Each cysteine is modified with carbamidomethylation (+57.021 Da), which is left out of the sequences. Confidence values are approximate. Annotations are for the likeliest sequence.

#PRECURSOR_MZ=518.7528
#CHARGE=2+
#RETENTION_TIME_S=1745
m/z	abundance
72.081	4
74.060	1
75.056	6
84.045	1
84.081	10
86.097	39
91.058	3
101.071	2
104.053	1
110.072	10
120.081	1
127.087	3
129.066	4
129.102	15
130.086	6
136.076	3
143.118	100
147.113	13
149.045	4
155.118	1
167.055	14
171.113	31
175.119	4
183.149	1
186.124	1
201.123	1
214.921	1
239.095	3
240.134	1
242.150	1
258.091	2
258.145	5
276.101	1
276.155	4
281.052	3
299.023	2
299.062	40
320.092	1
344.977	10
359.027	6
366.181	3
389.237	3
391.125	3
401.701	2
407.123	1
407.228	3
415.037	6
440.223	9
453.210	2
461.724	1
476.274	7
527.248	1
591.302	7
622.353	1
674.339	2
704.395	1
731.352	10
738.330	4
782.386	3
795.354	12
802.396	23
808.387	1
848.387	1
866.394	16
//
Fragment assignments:
ion	m/z
y1	147.113
y2	276.155
y3	389.237
y4	476.274
y5	591.302
y6	738.330
y7	795.354
y8	866.394
b2	171.113
b3	242.150
y1-18	129.102
y1-17	130.086
y2-18	258.145
y6-64	674.339
y7-64	731.352
y8-64	802.396
y8-18	848.387
a2	143.118
internal AG-28	101.071
internal AG	129.066
internal SL	201.123
internal AGM[+15.9949]	276.101
internal GM[+15.9949]D	320.092
internal AGM[+15.9949]D	391.125
internal GM[+15.9949]DS	407.123
imm(E-18)	84.045
imm(K-17)	84.081
imm(L/I)	86.097
imm(M)	104.053
Suggested sequence: GIAGM[+15.9949]DSLEK [0.99]
PTMs: oxidation on M5
Intensity explained: 67%
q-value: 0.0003
Protein match: NTR domain-containing protein (DPMN_187031, A0A9D4DN93)
Protein positions: 906-915
Order taken from the database: G1-I2

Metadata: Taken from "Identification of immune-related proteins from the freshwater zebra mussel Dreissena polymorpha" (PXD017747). The sample derives from Dreissena polymorpha. Proteins were proteolysed with trypsin. Run on Q Exactive HF.